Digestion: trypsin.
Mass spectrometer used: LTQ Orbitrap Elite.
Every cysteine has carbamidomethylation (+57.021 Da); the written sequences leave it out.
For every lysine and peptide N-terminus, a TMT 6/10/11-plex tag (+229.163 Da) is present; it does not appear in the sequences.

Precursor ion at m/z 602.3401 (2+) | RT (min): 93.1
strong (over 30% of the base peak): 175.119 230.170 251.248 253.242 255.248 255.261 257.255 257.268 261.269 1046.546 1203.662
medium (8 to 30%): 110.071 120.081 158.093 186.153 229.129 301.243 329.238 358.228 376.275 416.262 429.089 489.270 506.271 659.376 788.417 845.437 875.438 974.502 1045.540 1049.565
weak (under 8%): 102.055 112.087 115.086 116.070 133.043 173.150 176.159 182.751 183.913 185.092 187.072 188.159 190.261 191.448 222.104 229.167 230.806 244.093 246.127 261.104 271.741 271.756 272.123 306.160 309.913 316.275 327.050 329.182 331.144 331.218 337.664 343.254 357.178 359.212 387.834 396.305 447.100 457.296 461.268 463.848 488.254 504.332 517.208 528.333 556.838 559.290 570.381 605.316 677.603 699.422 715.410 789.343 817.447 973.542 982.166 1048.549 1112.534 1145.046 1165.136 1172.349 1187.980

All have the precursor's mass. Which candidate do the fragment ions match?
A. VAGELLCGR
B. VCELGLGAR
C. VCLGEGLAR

It's C: VCLGEGLAR.

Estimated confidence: 98%
Identified fragments: 230.170 = tag ion, 175.119 = y1, 845.437 = b6, 158.093 = y1-NH3, 875.438 = y8, 489.270 = b2, 788.417 = b5, 659.376 = b4, 229.129 = y2-NH3, 329.238 = b1, 416.262 = y4, 301.243 = a1, 133.043 = immonium C(cam), 461.268 = a2, 102.055 = immonium E, 817.447 = a6, 715.410 = y7, 112.087 = immonium R-NH3